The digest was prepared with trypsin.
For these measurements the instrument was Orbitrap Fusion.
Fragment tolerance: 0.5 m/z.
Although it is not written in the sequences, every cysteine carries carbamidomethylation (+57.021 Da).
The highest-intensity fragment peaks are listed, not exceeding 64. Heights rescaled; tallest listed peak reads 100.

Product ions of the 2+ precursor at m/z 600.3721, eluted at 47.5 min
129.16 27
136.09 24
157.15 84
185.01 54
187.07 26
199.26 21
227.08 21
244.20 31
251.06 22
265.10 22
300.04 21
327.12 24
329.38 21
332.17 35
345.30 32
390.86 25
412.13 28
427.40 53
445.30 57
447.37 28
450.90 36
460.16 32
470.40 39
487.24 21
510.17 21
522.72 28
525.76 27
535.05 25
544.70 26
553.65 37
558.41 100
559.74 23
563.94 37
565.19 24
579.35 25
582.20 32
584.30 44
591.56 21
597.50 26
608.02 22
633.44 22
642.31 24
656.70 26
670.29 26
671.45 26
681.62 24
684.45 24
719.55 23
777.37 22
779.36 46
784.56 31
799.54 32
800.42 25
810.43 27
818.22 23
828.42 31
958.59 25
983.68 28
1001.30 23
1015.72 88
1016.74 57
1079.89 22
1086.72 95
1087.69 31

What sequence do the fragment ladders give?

With m/z 600.3721 and charge 2+, the precursor has a neutral mass of 1198.730 Da.

y series, C-terminal residue first, counted from water plus a proton (19.018):
y? 332.17: +313.15 = an unassigned stretch
y? 445.30: +113.13 = L/I
y? 558.41: +113.11 = L/I
y? 671.45: +113.04 = L/I
y? 784.56: +113.11 = L/I
y? 958.59: +174.03 = possibly S + S
y? 1015.72: +57.13 = G
y? 1086.72: +71.00 = A
Taking the last y ion from MH+ leaves 113.02 = L/I

For the b series, read from the N-terminus and start from a proton (1.007):
b2 185.01: +184.00 = a gap, perhaps A + L/I, or P + S
b? 642.31: +457.30 = an unassigned stretch

From these steps alone: LAG[gap 174.03]LLLL[gap 313.15]. Read L as L or I.

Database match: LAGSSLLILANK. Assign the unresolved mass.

SS weighs 174.064, for the gap of 174.03.
ANK weighs 313.175, for the gap of 313.15.
Calculated mass 1198.729 Da; observed 1198.730 Da.

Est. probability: 99%
Fragment ions: y1-H2O (129.16); a2 (157.15); b2 (185.01); y3 (332.17); y4 (445.30); y5 (558.41); p-H2O²⁺ (591.56); b7 (642.31); y6 (671.45); y7 (784.56); y9 (958.59); y10 (1015.72); y10 isotope (1016.74); y11 (1086.72); y11 isotope (1087.69)